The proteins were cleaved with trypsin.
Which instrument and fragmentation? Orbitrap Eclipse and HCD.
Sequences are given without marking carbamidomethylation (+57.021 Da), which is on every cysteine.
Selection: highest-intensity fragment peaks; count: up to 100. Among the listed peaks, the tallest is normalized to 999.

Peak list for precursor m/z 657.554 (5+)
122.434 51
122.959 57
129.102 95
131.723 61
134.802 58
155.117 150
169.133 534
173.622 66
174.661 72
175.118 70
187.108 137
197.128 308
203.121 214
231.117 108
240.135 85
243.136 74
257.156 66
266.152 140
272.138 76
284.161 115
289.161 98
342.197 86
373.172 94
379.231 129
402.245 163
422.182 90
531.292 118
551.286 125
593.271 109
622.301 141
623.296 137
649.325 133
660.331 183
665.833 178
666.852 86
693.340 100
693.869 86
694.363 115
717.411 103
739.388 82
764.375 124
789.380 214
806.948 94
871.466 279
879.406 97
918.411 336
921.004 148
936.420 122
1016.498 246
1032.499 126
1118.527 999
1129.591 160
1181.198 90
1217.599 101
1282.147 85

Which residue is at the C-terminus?
R, that is, arginine.

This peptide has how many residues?
It contains 29 residues.

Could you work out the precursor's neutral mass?
3282.734 Da, i.e. (m/z − 1.00728) × 5.

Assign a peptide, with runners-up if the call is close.
* VMSGKLTVQEEQIVELIEKIGAVEEELNR [secure, 99%]

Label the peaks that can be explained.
{"175.118": "y1", "289.161": "y2", "402.245": "y3", "531.292": "y4", "266.152": "y4(2+)", "660.331": "y5", "789.380": "y6", "1016.498": "y9", "1129.591": "y10", "693.869": "y12(2+)", "806.948": "y14(2+)", "871.466": "y15(2+)", "921.004": "y16(2+)", "231.117": "b2", "665.833": "b12(2+)", "272.138": "y2-NH3", "203.121": "a2"}

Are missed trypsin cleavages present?
2 found, after K5 and K19.

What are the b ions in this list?
b2 and b12.

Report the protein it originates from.
Kinesin-like protein KIF11 (KIF11, P52732), residues 407 to 435.

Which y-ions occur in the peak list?
y1, y2, y3, y4, y5, y6, y9, y10, y12, y14, y15 and y16.